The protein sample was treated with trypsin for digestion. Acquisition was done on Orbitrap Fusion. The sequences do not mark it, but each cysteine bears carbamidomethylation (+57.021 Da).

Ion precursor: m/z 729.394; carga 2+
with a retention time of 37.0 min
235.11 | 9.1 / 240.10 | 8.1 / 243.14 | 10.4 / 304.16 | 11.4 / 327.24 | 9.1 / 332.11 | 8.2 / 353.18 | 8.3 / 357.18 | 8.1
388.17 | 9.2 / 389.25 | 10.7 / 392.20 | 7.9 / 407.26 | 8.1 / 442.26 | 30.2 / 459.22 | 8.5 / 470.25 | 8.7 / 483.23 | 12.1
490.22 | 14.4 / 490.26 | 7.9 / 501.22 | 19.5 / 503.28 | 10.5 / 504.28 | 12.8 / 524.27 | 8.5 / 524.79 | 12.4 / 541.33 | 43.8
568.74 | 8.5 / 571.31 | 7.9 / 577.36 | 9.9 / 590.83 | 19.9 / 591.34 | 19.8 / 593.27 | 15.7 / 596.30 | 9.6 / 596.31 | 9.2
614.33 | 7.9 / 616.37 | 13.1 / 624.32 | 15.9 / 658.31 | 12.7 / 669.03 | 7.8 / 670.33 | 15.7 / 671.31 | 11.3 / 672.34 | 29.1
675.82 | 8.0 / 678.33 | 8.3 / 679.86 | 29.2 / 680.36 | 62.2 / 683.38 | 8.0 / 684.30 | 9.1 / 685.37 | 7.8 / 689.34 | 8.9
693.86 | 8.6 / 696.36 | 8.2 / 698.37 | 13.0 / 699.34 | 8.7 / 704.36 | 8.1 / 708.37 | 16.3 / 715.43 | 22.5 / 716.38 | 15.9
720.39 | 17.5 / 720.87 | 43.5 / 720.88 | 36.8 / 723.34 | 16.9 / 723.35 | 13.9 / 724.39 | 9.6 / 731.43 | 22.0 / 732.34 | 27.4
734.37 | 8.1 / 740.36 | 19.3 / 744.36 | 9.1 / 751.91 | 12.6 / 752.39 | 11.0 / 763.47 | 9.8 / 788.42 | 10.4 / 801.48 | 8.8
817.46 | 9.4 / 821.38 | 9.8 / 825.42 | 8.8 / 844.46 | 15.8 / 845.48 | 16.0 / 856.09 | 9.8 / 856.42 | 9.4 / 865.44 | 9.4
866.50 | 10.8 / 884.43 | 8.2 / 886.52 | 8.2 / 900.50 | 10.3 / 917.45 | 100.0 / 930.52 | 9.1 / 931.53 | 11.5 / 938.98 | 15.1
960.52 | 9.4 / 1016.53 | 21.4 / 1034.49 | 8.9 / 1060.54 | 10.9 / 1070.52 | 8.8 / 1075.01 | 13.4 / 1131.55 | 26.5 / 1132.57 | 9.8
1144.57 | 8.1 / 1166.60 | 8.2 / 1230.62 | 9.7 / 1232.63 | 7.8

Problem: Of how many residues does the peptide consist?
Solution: Peptide length = 12 residues.

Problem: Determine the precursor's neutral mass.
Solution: 1456.773 Da, calculated as (m/z − 1.00728) × 2.

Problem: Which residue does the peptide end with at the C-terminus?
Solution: K (lysine).

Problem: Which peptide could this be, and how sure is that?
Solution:
- VKVDVPNLEWMK [99%]

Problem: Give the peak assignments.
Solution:
327.24 b3+
357.18 internal NLE
442.26 b4+
459.22 y7++
541.33 b5+
590.83 b10++
593.27 y4+
679.86 y11++
689.34 y5-NH3+
720.39 precursor-H2O++
720.88 precursor-NH3++
917.45 y7+
1016.53 y8+
1131.55 y9+
1230.62 y10+

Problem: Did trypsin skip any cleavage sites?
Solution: 1, on the C-terminal side of K2.

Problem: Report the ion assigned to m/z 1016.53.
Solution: Ion y8+ is the peak at m/z 1016.53: the last 8 residues (VPNLEWMK), charge 1+.